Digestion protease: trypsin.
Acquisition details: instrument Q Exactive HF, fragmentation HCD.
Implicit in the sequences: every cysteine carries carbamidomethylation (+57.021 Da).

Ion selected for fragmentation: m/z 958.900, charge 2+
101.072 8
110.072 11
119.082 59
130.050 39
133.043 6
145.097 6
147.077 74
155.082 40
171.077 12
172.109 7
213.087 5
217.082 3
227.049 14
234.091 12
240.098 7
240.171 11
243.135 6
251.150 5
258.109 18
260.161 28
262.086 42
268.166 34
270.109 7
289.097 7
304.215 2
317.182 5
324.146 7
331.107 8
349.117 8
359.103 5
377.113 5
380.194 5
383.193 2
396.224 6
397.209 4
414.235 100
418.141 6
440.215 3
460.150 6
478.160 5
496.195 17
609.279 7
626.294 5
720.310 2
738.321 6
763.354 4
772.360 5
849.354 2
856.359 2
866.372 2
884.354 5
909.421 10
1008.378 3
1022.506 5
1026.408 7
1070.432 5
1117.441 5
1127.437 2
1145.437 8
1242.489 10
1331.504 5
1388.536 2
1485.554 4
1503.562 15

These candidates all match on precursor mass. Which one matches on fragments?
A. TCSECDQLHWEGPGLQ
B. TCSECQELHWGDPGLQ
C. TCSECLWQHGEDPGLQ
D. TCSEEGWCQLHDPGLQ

B; TCSECQELHWGDPGLQ. Number of matched b and y ions: 9 for A, 15 for B, 10 for C and 10 for D.

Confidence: confident
Fragment ions:
  414.235 y4
  147.077 y1
  262.086 b2
  155.082 internal PG
  130.050 y1-NH3
  268.166 internal PGL
  260.161 y2
  258.109 internal QE
  496.195 internal HWGD
  1503.562 b12
  234.091 a2
  110.072 imm(H)
  909.421 y8
  331.107 b3-H2O
  101.072 imm(Q)
  349.117 b3
  1145.437 b9
  270.109 internal GDP
  324.146 internal HW
  240.098 internal QE-H2O
  289.097 internal CQ
  460.150 b4-H2O
  133.043 imm(C(cam))
  396.224 y4-H2O
  418.141 internal ECQ
  243.135 y2-NH3
  478.160 b4
  251.150 internal LH
  1117.441 a9
  772.360 y7
  380.194 internal ELH
  377.113 internal CSE
  1331.504 b10
  317.182 y3
  359.103 internal CSE-H2O
  1022.506 y9
  213.087 internal DP
  397.209 y4-NH3
  1485.554 b12-H2O
  1008.378 b8
  217.082 internal SE
  383.193 internal DPGL
  1388.536 b11